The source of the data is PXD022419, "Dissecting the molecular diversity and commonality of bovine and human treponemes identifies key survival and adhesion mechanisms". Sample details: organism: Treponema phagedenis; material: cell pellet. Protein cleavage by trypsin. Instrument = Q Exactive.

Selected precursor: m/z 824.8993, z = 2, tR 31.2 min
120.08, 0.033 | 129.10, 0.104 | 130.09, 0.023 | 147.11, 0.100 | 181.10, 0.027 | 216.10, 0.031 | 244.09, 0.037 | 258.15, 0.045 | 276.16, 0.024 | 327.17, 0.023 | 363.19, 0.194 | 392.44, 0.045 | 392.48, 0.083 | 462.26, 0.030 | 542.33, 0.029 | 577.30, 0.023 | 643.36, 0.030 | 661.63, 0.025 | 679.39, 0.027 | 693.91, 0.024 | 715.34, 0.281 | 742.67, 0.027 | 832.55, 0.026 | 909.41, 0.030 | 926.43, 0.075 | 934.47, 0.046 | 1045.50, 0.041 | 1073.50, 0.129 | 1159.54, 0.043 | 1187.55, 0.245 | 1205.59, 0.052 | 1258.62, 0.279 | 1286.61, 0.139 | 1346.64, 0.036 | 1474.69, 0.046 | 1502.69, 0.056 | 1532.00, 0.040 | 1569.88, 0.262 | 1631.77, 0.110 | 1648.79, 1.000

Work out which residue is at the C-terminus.
Lysine [K].

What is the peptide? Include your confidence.
NETVRDPNFNVSEK
Estimated confidence: high, 99%
Alternatives: none in contention

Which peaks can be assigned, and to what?
- 147.11: y1
- 276.16: y2
- 363.19: y3
- 462.26: y4
- 934.47: y8
- 1205.59: y10
- 244.09: b2
- 715.34: b6
- 926.43: b8
- 1073.50: b9
- 1187.55: b10
- 1286.61: b11
- 1502.69: b13
- 129.10: y1-18
- 130.09: y1-17
- 258.15: y2-18
- 909.41: b8-17
- 216.10: a2
- 1045.50: a9
- 1159.54: a10
- 1258.62: a11
- 1474.69: a13
- 1648.79: p
- 120.08: F immonium

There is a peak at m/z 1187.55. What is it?
m/z 1187.55 represents b10, namely the first 10 residues (NETVRDPNFN), charge 1+.